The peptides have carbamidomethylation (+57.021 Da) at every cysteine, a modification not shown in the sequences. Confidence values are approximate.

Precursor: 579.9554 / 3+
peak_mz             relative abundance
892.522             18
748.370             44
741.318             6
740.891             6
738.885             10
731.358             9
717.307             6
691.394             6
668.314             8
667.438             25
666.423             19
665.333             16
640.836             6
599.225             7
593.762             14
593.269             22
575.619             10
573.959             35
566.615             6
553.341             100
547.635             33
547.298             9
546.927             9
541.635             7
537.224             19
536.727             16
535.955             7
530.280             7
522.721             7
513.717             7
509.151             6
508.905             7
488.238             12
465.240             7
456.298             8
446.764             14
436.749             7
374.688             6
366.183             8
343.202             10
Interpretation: EELRHT(+79.97)PELPLAPR, secure, 99%
Molecular formula: C73H121N22O25P | Error: -9.6 ppm | Backbone bonds with an ion: 6 of 13 | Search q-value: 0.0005 | Protein: Nuclear receptor corepressor 2 (NCOR2, Q9Y618) | Taxon: Homo sapiens | Observed mass: 1736.844 Da
Ions assigned: [(343.202, "y3"), (374.688, "b6-H3PO4(2+)"), (446.764, "y8(2+)"), (456.298, "y4"), (536.727, "b8(2+)"), (537.224, "b8(2+) isotope"), (547.298, "prec-H3PO4(3+)"), (553.341, "y5"), (573.959, "prec-H2O(3+)"), (593.269, "b9(2+)"), (665.333, "b5"), (666.423, "y6"), (691.394, "y12-H3PO4(2+)"), (748.370, "b6-H3PO4"), (892.522, "y8")]

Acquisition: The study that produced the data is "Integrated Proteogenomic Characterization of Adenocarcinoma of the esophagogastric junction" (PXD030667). The biological material was derived from Homo sapiens. Digestion: trypsin. Acquisition was done on autoflex.